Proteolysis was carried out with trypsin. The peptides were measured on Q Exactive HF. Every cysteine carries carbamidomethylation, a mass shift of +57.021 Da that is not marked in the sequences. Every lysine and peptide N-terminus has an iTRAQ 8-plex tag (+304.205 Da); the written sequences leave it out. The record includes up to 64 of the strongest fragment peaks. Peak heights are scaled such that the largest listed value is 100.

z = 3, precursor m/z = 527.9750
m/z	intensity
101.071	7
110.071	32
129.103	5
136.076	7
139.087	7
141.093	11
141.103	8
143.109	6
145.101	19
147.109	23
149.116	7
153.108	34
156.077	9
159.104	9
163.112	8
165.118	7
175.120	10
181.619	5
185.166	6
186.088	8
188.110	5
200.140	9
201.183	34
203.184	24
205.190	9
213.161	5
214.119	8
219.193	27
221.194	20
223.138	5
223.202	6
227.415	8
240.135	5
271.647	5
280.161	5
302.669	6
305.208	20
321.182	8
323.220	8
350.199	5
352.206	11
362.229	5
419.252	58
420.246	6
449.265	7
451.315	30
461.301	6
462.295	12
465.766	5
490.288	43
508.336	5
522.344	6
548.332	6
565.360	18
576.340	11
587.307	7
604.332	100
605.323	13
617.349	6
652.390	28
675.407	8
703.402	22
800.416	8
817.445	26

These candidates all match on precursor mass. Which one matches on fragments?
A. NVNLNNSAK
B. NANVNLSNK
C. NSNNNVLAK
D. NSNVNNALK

Answer: B
How many b and y ions match? 2 for A, 8 for B, 2 for C and 2 for D.

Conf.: 99%
Fragment annotation: 451.315 y1 | 565.360 y2 | 652.390 y3 | 419.252 b1 | 490.288 b2 | 604.332 b3 | 703.402 b4 | 817.445 b5 | 548.332 y2-NH3 | 587.307 b3-NH3 | 800.416 b5-NH3 | 462.295 a2 | 576.340 a3 | 675.407 a4 | 186.088 internal AN | 214.119 internal NV | 305.208 whole tag